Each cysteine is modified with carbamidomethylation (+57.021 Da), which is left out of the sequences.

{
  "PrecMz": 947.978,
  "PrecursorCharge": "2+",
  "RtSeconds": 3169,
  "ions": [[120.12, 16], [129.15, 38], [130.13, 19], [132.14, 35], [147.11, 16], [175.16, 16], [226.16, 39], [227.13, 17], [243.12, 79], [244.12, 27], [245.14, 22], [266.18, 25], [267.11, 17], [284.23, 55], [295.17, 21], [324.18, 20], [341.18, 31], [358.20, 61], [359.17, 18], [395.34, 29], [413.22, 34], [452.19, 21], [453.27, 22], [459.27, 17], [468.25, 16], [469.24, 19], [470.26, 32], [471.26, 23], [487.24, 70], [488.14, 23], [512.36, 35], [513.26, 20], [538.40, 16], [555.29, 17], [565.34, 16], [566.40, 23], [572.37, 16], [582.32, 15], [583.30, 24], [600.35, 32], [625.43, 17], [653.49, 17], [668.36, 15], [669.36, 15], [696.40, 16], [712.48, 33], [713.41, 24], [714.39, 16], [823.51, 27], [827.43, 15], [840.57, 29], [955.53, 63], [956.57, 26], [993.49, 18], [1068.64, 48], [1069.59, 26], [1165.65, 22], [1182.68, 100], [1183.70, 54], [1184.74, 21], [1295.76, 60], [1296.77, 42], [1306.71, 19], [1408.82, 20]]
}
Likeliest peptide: NQDELLNLDQSLVEHK, very high, 99%
Mods: none | Explained intensity: 70% | Bond coverage: 14 of 15 | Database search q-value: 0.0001 | Neutral mass: 1893.941 Da
Explained peaks:
147.11  y_1
284.23  y_2
413.22  y_3
512.36  y_4
625.43  y_5
712.48  y_6
840.57  y_7
955.53  y_8
1068.64  y_9
1182.68  y_10
1295.76  y_11
1408.82  y_12
243.12  b_2
358.20  b_3
487.24  b_4
600.35  b_5
713.41  b_6
827.43  b_7
129.15  y_1-H2O
266.18  y_2-H2O
395.34  y_3-H2O
823.51  y_7-NH3
226.16  b_2-NH3
341.18  b_3-NH3
469.24  b_4-H2O
470.26  b_4-NH3
582.32  b_5-H2O
583.30  b_5-NH3
696.40  b_6-NH3
459.27  a_4
572.37  a_5
1165.65  b_10-H2O or y_10-NH3
359.17  b_3 isotope
488.14  b_4 isotope
956.57  y_8 isotope
1069.59  y_9 isotope
1296.77  y_11 isotope

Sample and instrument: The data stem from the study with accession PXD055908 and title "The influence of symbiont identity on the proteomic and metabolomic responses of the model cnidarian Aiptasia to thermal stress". Derived from Exaiptasia diaphana. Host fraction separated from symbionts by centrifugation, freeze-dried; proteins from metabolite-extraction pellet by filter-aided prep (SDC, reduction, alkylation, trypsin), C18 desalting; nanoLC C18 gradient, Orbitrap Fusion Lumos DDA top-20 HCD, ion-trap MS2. Sample details: material: host tissue fraction (symbionts removed). Digest: trypsin. Fragmentation by HCD; spectra measured on Orbitrap Fusion Lumos. Expect fragment mass errors of up to 0.5 m/z.